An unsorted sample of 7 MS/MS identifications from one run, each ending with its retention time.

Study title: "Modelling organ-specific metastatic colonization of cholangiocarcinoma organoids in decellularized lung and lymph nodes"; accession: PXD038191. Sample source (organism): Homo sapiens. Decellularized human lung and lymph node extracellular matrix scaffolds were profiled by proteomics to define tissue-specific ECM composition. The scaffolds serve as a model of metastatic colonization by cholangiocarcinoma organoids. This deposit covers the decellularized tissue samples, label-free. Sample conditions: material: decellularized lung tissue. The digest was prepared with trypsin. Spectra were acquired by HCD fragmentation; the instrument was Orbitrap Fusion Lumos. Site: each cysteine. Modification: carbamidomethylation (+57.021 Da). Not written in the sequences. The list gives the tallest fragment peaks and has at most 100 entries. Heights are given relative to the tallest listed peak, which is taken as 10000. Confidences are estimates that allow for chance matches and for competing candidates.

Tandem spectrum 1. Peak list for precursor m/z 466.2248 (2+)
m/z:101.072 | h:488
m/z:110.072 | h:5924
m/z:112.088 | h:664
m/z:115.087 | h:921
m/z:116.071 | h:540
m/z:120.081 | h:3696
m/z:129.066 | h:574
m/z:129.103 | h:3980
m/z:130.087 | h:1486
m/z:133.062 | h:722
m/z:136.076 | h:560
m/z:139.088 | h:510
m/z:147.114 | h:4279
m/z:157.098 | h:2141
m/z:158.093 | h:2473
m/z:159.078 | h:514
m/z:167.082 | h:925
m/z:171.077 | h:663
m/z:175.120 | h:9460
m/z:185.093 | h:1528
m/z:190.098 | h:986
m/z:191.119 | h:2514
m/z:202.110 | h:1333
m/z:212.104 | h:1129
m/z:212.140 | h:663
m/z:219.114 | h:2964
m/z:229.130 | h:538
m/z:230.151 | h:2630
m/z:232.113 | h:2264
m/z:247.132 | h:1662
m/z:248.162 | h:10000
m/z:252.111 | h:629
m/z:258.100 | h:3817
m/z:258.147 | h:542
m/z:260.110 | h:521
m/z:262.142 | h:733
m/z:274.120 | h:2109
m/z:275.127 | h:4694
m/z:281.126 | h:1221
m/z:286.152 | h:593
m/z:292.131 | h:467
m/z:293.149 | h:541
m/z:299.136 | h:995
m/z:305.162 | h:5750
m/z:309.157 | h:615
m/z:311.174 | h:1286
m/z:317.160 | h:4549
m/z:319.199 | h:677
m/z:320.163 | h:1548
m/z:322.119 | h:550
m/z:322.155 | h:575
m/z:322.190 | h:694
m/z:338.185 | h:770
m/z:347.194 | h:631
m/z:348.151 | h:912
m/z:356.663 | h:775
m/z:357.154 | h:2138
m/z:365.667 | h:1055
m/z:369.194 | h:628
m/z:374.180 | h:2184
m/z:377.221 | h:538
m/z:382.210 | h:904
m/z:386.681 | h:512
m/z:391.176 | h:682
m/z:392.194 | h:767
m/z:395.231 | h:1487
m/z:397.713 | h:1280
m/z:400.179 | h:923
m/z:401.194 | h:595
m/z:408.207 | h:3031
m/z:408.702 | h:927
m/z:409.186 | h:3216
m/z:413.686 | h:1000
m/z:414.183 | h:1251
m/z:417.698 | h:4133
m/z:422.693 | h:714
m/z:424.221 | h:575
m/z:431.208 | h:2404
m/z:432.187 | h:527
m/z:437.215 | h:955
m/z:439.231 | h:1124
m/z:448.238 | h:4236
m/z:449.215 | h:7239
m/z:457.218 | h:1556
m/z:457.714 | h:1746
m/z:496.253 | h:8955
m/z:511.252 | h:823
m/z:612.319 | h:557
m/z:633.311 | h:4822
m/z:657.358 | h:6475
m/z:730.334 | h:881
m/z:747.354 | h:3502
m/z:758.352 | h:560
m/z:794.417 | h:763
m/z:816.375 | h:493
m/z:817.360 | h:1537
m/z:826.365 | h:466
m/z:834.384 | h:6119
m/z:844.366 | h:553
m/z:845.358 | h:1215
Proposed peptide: PSNHGTYR
Match probability: 0.99
Ion assignments: 175.120 is y1, 338.185 is y2, 439.231 is y3, 496.253 is y4, 633.311 is y5, 317.160 is y5++, 747.354 is y6, 374.180 is y6++, 834.384 is y7, 417.698 is y7++, 185.093 is b2, 299.136 is b3, 158.093 is y1-NH3, 730.334 is y6-NH3, 365.667 is y6-NH3++, 816.375 is y7-H2O, 817.360 is y7-NH3, 409.186 is y7-NH3++, 167.082 is b2-H2O, 281.126 is b3-H2O, 157.098 is a2, 457.218 is precursor-H2O++, 457.714 is precursor-NH3++, 110.072 is immonium H, 112.088 is immonium R-NH3, 136.076 is immonium Y
Eluted at 6.7 min

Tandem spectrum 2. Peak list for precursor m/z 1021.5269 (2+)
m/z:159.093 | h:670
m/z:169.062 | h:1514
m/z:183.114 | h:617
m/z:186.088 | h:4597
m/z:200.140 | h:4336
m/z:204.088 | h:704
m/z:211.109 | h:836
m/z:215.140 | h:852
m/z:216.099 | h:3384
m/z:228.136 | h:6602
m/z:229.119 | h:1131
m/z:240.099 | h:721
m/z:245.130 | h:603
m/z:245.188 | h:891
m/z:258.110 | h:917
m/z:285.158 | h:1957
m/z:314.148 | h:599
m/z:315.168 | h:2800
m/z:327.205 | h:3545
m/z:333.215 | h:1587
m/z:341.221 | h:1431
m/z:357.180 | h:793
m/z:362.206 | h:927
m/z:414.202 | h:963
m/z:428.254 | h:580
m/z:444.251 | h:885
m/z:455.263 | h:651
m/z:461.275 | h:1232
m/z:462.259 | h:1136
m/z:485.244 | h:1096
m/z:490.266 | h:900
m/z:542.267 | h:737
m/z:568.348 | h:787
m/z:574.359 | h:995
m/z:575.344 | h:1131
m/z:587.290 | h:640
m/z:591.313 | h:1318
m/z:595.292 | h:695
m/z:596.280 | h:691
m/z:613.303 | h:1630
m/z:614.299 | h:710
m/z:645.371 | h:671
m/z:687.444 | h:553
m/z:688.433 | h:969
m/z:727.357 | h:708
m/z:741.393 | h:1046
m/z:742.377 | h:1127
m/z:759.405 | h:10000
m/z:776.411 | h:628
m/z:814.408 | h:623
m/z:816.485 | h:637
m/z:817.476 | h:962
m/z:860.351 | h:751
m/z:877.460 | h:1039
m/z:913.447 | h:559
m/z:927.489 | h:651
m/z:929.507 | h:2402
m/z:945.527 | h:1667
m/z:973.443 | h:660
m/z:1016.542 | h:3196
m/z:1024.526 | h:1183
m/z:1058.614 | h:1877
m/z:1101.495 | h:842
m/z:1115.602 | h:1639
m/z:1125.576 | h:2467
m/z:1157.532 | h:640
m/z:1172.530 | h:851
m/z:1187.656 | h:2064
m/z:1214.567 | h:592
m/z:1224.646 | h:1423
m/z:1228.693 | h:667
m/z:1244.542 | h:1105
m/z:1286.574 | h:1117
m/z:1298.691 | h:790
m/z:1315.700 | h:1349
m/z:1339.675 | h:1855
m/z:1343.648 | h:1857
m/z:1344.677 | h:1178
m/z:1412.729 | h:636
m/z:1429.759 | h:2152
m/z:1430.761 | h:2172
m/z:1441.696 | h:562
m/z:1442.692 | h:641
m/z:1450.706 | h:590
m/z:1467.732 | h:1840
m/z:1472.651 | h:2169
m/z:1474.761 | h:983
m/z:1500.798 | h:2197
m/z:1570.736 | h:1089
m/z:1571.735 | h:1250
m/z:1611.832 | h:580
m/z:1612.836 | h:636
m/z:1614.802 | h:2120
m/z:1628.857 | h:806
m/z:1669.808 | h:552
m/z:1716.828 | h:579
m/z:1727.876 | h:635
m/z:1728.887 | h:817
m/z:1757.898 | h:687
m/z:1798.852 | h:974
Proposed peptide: GQVEQANQELQ(deam)ELIQSVK
Match probability: 0.85
Other contenders: GQVEQANQELQELIQ(deam)SVK, probability 0.10
The peaks do not settle the modification site.
Ion assignments (best match): 333.215 is y3, 461.275 is y4, 574.359 is y5, 687.444 is y6, 816.485 is y7, 945.527 is y8, 1058.614 is y9, 1187.656 is y10, 1429.759 is y12, 1500.798 is y13, 1628.857 is y14, 1757.898 is y15, 186.088 is b2, 285.158 is b3, 414.202 is b4, 613.303 is b6, 444.251 is y4-NH3, 1298.691 is y11-NH3, 1412.729 is y12-NH3, 1611.832 is y14-NH3, 169.062 is b2-NH3, 595.292 is b6-H2O, 314.148 is internal-QAN, 315.168 is internal-QSV, 357.180 is internal-QVE, 428.254 is internal-IQSV, 1430.761 is y12 M+1, 1612.836 is y14-NH3 M+1
Eluted at 106.5 min

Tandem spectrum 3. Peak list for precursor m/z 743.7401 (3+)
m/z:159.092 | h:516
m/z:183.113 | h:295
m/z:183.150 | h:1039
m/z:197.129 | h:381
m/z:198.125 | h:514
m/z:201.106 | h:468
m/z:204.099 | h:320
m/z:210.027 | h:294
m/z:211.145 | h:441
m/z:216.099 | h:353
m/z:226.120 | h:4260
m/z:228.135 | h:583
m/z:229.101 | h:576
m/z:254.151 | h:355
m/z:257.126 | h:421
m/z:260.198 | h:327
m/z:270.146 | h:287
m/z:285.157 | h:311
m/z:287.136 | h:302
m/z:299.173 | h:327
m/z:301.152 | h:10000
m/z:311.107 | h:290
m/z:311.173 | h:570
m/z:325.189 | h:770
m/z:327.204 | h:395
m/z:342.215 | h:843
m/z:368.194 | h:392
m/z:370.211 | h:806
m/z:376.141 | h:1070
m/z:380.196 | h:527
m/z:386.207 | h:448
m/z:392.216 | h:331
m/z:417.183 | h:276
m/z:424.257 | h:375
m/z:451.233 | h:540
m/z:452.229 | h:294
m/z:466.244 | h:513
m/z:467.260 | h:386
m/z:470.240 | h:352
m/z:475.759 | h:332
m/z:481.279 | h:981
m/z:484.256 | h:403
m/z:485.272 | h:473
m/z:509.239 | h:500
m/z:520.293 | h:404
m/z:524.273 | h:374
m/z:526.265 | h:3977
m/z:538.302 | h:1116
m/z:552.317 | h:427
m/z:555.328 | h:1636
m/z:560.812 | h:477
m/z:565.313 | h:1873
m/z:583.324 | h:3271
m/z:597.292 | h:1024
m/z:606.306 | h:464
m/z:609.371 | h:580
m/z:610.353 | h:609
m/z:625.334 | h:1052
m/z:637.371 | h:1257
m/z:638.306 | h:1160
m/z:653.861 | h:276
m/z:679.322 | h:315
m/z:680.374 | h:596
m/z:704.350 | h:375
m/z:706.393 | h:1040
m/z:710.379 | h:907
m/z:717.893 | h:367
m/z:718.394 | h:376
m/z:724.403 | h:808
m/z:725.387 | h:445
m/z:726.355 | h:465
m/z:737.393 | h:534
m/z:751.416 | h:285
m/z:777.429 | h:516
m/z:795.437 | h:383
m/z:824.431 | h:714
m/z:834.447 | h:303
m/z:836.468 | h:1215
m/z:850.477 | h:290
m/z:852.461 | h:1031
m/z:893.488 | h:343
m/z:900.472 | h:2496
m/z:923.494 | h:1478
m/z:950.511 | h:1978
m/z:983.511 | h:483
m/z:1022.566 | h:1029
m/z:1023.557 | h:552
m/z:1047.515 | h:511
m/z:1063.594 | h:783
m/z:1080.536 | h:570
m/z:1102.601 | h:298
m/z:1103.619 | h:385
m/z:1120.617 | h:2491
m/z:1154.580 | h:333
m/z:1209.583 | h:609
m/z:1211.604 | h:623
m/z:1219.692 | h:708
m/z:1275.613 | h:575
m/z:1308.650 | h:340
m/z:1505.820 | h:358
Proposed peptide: AGAGLGGVPGVGGLGVSAGAVVPQPGAG
Match probability: 0.99
Ion assignments: 204.099 is y3, 301.152 is y4, 526.265 is y6, 625.334 is y7, 724.403 is y8, 795.437 is y9, 852.461 is y10, 923.494 is y11, 257.126 is b4, 370.211 is b5, 484.256 is b7, 583.324 is b8, 680.374 is b9, 737.393 is b10, 836.468 is b11, 893.488 is b12, 950.511 is b13, 1063.594 is b14, 1120.617 is b15, 1219.692 is b16, 1505.820 is b20, 509.239 is y6-NH3, 466.244 is b7-H2O, 565.313 is b8-H2O, 1102.601 is b15-H2O, 342.215 is a5, 555.328 is a8, 197.129 is internal-VP, 198.125 is internal-PQ-CO, 216.099 is internal-SAG, 226.120 is internal-PQ, 228.135 is internal-GLG, 254.151 is internal-GVP, 285.157 is internal-GLGG, 287.136 is internal-SAGA, 299.173 is internal-GAGL, 311.173 is internal-GGVP, 325.189 is internal-VPQ, 327.204 is internal-LGGV, 368.194 is internal-PGVGG, 380.196 is internal-PQPG, 424.257 is internal-VVPQ, 451.233 is internal-PQPGA, 481.279 is internal-PGVGGL
Eluted at 101.4 min

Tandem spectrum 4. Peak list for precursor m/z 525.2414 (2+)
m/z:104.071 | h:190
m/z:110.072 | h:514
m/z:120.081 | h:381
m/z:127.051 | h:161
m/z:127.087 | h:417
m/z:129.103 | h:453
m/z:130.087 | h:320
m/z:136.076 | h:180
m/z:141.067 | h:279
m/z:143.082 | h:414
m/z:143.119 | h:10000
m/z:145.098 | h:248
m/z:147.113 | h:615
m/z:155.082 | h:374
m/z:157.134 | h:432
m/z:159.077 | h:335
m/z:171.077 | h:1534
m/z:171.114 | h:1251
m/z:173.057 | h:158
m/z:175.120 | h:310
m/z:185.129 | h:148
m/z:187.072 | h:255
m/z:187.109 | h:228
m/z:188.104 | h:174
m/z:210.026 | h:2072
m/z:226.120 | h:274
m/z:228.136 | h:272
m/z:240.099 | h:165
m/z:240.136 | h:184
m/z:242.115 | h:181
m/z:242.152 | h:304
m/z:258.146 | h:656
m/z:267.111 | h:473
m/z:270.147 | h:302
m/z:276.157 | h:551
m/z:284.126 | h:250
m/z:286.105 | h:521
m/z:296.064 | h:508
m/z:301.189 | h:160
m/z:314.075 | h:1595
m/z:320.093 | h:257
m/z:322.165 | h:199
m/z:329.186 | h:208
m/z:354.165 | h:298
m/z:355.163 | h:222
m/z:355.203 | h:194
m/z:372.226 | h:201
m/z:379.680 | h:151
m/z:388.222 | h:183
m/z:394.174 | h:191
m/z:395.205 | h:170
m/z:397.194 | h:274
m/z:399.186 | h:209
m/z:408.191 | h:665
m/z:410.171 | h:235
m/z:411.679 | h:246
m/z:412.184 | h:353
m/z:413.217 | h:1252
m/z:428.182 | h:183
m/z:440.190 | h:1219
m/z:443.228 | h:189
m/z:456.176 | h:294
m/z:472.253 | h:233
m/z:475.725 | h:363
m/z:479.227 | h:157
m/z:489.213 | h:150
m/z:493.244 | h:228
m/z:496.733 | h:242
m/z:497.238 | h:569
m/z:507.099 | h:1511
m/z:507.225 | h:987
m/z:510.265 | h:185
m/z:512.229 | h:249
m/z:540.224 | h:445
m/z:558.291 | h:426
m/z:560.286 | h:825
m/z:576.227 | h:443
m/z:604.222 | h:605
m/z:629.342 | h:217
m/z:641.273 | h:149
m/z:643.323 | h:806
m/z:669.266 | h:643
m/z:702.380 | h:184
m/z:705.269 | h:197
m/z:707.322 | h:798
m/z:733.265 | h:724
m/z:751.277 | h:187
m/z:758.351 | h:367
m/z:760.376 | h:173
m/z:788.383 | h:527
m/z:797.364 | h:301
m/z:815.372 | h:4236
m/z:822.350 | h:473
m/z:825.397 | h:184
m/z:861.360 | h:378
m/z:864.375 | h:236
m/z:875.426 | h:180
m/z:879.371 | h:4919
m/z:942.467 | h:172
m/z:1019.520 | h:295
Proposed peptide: GIGDM(ox)FHEK
Match probability: 0.99
Ion assignments: 147.113 is y1, 276.157 is y2, 413.217 is y3, 560.286 is y4, 707.322 is y5, 354.165 is y5++, 822.350 is y6, 411.679 is y6++, 879.371 is y7, 440.190 is y7++, 496.733 is y8++, 171.114 is b2, 228.136 is b3, 129.103 is y1-H2O, 130.087 is y1-NH3, 258.146 is y2-H2O, 395.205 is y3-H2O, 643.323 is y5-CH4SO, 322.165 is y5-CH4SO++, 758.351 is y6-CH4SO, 379.680 is y6-CH4SO++, 815.372 is y7-CH4SO, 861.360 is y7-H2O, 408.191 is y7-CH4SO++, 143.119 is a2, 493.244 is precursor-CH4SO++, 173.057 is internal-GD, 267.111 is internal-HE, 320.093 is internal-GDM(ox), 110.072 is immonium H, 120.081 is immonium F
Eluted at 37.5 min

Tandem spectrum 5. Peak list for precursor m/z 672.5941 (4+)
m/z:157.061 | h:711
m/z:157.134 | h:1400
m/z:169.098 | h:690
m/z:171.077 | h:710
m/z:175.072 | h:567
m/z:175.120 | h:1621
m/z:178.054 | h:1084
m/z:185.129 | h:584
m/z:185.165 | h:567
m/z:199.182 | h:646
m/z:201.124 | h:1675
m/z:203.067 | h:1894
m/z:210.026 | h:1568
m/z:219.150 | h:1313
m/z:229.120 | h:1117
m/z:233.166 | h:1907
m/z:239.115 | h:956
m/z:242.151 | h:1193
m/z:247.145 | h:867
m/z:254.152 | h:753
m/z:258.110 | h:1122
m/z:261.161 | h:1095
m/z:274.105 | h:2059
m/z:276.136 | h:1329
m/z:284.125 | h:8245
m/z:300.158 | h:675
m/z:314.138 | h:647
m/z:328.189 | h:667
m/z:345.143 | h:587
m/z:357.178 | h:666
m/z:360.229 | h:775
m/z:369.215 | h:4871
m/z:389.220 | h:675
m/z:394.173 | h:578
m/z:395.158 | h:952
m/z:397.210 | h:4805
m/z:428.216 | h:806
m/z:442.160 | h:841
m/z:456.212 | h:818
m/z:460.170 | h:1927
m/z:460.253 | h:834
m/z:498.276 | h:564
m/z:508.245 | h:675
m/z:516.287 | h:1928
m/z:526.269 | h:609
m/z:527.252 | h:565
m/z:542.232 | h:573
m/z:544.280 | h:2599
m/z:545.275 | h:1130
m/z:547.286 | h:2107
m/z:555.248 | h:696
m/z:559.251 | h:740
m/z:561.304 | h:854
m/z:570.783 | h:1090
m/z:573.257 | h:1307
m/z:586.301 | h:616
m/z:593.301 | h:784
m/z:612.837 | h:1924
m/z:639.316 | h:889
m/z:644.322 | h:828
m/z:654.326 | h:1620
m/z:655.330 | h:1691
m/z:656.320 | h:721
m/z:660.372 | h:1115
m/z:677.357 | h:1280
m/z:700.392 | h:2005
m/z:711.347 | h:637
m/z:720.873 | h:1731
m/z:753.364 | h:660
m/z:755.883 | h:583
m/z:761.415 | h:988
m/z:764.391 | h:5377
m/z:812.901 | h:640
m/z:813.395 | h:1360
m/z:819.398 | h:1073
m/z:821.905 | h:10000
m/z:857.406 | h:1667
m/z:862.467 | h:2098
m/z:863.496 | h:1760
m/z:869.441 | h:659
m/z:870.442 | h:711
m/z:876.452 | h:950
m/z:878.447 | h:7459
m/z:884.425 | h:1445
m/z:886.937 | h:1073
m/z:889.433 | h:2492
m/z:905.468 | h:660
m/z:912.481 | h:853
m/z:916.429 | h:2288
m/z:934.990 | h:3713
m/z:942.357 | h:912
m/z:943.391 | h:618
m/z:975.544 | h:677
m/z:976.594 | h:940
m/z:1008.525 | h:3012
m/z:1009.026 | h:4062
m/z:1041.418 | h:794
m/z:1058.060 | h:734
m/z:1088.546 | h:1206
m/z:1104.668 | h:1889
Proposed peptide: SDAADIVFLIDSSEGVRPDGFAHIR
Match probability: 0.99
Ion assignments: 175.120 is y1, 700.392 is y6, 912.481 is y8, 612.837 is y11++, 677.357 is y12++, 720.873 is y13++, 764.391 is y14++, 821.905 is y15++, 878.447 is y16++, 934.990 is y17++, 1008.525 is y18++, 1058.060 is y19++, 203.067 is b2, 274.105 is b3, 345.143 is b4, 460.170 is b5, 573.257 is b6, 819.398 is b8, 755.883 is y14-NH3++, 812.901 is y15-H2O++, 813.395 is y15-NH3++, 869.441 is y16-H2O++, 442.160 is b5-H2O, 555.248 is b6-H2O, 175.072 is a2, 258.110 is internal-DAA, 276.136 is internal-GFA, 300.158 is internal-ADI, 328.189 is internal-DIV, 360.229 is internal-IVF, 1009.026 is y18++ M+1
Eluted at 101.6 min

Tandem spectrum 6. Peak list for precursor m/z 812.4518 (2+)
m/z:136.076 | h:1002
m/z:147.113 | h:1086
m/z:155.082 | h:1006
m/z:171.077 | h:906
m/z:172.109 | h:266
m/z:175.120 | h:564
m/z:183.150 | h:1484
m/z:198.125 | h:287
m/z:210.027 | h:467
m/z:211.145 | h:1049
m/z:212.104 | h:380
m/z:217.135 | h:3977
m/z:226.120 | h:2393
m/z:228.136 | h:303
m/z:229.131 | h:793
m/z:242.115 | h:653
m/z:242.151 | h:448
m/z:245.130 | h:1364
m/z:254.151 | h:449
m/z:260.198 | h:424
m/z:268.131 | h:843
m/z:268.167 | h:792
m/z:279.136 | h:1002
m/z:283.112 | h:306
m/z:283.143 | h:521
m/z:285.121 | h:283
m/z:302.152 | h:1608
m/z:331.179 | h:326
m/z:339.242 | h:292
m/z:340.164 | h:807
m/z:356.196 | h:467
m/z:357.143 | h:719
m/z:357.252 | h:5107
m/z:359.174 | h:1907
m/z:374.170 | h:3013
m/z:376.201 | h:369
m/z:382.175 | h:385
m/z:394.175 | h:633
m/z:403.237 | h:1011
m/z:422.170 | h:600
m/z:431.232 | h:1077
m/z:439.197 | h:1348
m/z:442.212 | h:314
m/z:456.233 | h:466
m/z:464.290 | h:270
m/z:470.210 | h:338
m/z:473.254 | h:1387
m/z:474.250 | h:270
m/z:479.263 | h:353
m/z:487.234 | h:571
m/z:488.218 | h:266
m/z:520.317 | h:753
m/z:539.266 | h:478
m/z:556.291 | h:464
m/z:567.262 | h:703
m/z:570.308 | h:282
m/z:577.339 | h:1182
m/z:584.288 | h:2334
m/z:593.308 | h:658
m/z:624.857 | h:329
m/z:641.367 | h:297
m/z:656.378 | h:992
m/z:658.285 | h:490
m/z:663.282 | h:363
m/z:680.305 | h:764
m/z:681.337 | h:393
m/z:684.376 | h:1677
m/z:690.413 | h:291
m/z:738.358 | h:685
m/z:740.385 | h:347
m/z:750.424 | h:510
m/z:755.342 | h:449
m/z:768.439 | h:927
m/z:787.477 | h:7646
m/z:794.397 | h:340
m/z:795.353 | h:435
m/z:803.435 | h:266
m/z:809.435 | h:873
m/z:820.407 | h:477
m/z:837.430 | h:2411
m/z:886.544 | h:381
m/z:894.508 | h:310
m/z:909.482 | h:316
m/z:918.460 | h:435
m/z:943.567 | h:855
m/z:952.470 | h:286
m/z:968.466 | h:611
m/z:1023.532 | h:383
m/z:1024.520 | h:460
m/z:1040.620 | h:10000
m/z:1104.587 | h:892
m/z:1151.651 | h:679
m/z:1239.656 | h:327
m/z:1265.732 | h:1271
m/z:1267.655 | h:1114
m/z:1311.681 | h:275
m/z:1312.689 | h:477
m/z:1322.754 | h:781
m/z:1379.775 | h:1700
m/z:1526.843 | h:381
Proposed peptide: PFGGPQPGVPLGYPIK
Match probability: 0.99
Ion assignments: 147.113 is y1, 260.198 is y2, 357.252 is y3, 520.317 is y4, 577.339 is y5, 787.477 is y7, 886.544 is y8, 943.567 is y9, 1040.620 is y10, 1265.732 is y12, 1322.754 is y13, 1379.775 is y14, 1526.843 is y15, 245.130 is b2, 302.152 is b3, 359.174 is b4, 584.288 is b6, 681.337 is b7, 738.358 is b8, 837.430 is b9, 1104.587 is b12, 1267.655 is b13, 339.242 is y3-H2O, 1151.651 is y11-NH3, 624.857 is y12-NH3++, 567.262 is b6-NH3, 820.407 is b9-NH3, 217.135 is a2, 331.179 is a4, 556.291 is a6, 809.435 is a9, 1239.656 is a13, 155.082 is internal-GP, 183.150 is internal-PL-CO, 198.125 is internal-PQ-CO, 211.145 is internal-PL, 212.104 is internal-GGP, 226.120 is internal-PQ, 254.151 is internal-PGV, 268.167 is internal-PLG, 283.143 is internal-GPQ, 340.164 is internal-GGPQ, 431.232 is internal-PLGY, 464.290 is internal-PGVPL, 479.263 is internal-PQPGV, 641.367 is internal-PLGYPI, 136.076 is immonium Y
Eluted at 81.4 min

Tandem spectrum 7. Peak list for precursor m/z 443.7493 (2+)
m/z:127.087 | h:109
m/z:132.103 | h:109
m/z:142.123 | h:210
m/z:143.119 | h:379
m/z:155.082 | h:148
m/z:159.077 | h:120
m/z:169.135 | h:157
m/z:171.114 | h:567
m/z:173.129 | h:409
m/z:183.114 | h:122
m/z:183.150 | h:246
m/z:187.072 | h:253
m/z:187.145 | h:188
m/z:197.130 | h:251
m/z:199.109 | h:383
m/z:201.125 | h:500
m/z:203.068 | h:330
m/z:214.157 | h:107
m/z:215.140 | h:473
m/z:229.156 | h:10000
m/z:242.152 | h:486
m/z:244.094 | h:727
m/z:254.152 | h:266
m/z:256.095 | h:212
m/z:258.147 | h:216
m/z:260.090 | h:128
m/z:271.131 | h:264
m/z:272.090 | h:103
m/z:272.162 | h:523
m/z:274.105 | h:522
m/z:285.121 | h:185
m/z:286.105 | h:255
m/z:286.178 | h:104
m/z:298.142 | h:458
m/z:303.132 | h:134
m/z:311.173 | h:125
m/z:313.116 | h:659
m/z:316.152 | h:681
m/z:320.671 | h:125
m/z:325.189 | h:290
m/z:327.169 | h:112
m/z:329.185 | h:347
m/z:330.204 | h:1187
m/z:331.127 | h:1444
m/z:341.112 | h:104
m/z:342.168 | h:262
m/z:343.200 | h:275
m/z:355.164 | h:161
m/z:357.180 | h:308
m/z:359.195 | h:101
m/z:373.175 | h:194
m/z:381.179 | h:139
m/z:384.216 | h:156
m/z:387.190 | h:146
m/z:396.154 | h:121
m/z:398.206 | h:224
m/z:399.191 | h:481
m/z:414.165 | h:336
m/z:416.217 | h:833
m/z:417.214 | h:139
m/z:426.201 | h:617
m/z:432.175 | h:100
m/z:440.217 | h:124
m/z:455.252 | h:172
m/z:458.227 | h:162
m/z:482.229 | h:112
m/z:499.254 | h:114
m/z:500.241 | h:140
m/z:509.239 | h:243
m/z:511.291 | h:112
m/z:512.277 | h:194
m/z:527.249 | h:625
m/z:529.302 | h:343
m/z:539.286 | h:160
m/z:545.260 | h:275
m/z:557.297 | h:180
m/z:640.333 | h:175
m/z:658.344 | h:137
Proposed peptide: LSDAGITPL
Match probability: 0.99
Ion assignments: 132.103 is y1, 229.156 is y2, 330.204 is y3, 201.125 is b2, 316.152 is b3, 387.190 is b4, 557.297 is b6, 658.344 is b7, 183.114 is b2-H2O, 298.142 is b3-H2O, 426.201 is b5-H2O, 539.286 is b6-H2O, 640.333 is b7-H2O, 173.129 is a2, 359.195 is a4, 529.302 is a6, 143.119 is internal-GI-CO, 159.077 is internal-DA-CO, 171.114 is internal-GI, 187.072 is internal-DA, 187.145 is internal-IT-CO, 197.130 is internal-IT-H2O, 199.109 is internal-TP, 203.068 is internal-SD, 215.140 is internal-IT, 242.152 is internal-AGI, 244.094 is internal-DAG, 254.152 is internal-GIT-H2O, 256.095 is internal-SDA-H2O, 272.162 is internal-GIT, 274.105 is internal-SDA, 331.127 is internal-SDAG, 343.200 is internal-AGIT, 357.180 is internal-DAGI
Eluted at 77.4 min